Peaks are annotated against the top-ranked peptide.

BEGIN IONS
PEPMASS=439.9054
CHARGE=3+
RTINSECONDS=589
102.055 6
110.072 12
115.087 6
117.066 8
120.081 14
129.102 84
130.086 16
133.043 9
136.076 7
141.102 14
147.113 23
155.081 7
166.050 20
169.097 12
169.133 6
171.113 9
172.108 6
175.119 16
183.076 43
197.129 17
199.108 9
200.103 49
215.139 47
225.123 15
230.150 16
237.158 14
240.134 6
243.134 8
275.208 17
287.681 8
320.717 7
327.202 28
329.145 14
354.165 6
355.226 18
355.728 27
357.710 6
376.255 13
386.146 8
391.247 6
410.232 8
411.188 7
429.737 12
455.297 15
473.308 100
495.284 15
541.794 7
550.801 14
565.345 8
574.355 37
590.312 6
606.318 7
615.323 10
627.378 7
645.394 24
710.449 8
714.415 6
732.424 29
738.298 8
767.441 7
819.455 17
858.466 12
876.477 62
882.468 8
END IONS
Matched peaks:
mz,ion
147.113,y1 +K
275.208,y2 +K
376.255,y3 +T
473.308,y4 +P
237.158,y4²⁺
574.355,y5 +T
287.681,y5²⁺
645.394,y6 +A
732.424,y7 +S
819.455,y8 +S
410.232,y8²⁺
876.477,y9 +G
495.284,y10²⁺ +L
200.103,b2 +AQ
329.145,b3 +E
129.102,y1-H2O
130.086,y1-NH3
455.297,y4-H2O
627.378,y6-H2O
714.415,y7-H2O
357.710,y7-H2O²⁺
858.466,y9-H2O
429.737,y9-H2O²⁺
550.801,y11-H2O²⁺
615.323,y12-NH3²⁺
183.076,b2-NH3
172.108,a2
171.113,LG internal
199.108,TP internal
215.139,EL-CO internal
225.123,EL-H2O internal
230.150,TK internal
243.134,EL internal
327.202,PTK internal
102.055,imm E
Assignment: AQELGSSATPTKK (prob. 0.99)
PTMs: none | Theoretical neutral mass: 1316.6936 Da | Precursor mass error: +0.6 ppm | Bond coverage: 11 of 12 | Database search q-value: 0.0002 | Source protein: Unconventional myosin-XVIIIb (MYO18B, Q8IUG5) | Species: Homo sapiens | Order taken from the database: A1-Q2

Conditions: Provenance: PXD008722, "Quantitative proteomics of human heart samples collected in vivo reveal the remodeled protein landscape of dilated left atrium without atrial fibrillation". The specimen is from Homo sapiens. Sample details: material: right atrium biopsy; clinical group: mitral valve regurgitation; fraction: 1. Protein cleavage by trypsin. The mass spectrometer used was Q Exactive, with HCD as the fragmentation method.